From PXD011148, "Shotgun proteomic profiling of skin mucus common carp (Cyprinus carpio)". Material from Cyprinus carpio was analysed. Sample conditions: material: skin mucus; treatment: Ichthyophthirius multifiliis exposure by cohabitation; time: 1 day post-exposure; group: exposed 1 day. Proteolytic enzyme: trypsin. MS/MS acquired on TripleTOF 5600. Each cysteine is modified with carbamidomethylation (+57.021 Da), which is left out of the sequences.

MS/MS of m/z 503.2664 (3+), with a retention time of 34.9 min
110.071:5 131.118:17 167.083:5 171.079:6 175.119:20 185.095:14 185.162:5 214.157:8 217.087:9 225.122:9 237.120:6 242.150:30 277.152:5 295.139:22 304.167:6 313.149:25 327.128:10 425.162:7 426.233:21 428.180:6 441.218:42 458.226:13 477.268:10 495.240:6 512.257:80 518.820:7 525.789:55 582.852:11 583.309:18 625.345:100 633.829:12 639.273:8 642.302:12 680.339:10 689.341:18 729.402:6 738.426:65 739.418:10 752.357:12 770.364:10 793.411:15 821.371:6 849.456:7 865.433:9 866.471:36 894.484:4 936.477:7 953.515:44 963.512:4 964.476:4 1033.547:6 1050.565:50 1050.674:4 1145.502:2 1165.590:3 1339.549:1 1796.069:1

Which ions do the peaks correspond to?
m/z 175.12: y1 +R
m/z 304.17: y2 +E
m/z 441.22: y3 +H
m/z 512.26: y4 +A
m/z 625.35: y5 +L
m/z 738.43: y6 +I
m/z 866.47: y7 +Q
m/z 953.52: y8 +S
m/z 477.27: y8++
m/z 1050.57: y9 +P
m/z 525.79: y9++
m/z 1165.59: y10 +D
m/z 583.31: y10++
m/z 633.83: y11++ +T
m/z 242.15: b2 +LQ
m/z 458.23: b4 +TD
m/z 642.30: b6 +PS
m/z 770.36: b7 +Q
m/z 495.24: y4-NH3
m/z 849.46: y7-NH3
m/z 936.48: y8-NH3
m/z 1033.55: y9-NH3
m/z 689.34: y12-NH3++
m/z 225.12: b2-NH3
m/z 752.36: b7-H2O
m/z 865.43: b8-H2O
m/z 214.16: a2
m/z 295.14: internal PSQ-H2O
m/z 313.15: internal PSQ
m/z 426.23: internal PSQI
m/z 428.18: internal DPSQ
m/z 110.07: immonium H

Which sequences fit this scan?
LQTDPSQILAHER (prob. 99%)

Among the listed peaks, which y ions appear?
y1, y2, y3, y4, y5, y6, y7, y8, y9, y10 and y11.

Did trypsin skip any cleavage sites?
No missed sites.

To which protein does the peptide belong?
Envoplakin b (A0A8C1L8S4), residues 1366 to 1378; it is shared, with other genes numbering 8.